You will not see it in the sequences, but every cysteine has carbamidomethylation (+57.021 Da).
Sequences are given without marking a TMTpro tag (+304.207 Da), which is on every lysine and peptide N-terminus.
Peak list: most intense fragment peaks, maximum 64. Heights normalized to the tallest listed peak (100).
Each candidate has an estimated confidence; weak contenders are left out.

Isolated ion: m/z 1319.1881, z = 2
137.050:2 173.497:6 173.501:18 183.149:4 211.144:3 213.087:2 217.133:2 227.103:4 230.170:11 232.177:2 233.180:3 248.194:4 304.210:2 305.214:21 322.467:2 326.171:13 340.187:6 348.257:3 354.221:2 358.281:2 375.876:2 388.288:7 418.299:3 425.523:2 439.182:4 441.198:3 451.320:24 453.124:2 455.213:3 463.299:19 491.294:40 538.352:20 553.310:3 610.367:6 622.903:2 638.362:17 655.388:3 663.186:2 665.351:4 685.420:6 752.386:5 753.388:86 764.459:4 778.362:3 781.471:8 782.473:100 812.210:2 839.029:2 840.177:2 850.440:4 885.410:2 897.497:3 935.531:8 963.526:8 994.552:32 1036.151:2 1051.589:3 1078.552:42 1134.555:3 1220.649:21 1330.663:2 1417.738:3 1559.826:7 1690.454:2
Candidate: WFDPLDPLEPEPDPFSK
How sure: 0.99
Theoretical neutral mass: 2636.3660 Da; Intensity explained: 81%; Organism: Rattus norvegicus; Measured neutral mass: 2636.362 Da
Assigned peaks: int PL-CO 183.149; int PL 211.144; int DP 213.087; int EP 227.103; cleaved tag 305.214; int DPL 326.171; int PLE 340.187; int PEPD 439.182; int DPLD 441.198; y1 451.320; int DPLE 455.213; a1 463.299; b1 491.294; y2 538.352; a2 610.367; b2 638.362; int PLDPLE 665.351; y3 685.420; b3 753.388; y4-H2O 764.459; y4 782.473; b4 850.440; y5 897.497; a5 935.531; b5 963.526; y6 994.552; b6 1078.552; y8 1220.649; b9 1417.738; y11 1559.826

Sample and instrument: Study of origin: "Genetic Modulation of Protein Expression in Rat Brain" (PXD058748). The sample was prepared from Rattus norvegicus. Conditions of this sample: material: whole brain. The protein sample was treated with trypsin for digestion. MS/MS on Orbitrap Fusion, fragmentation by HCD.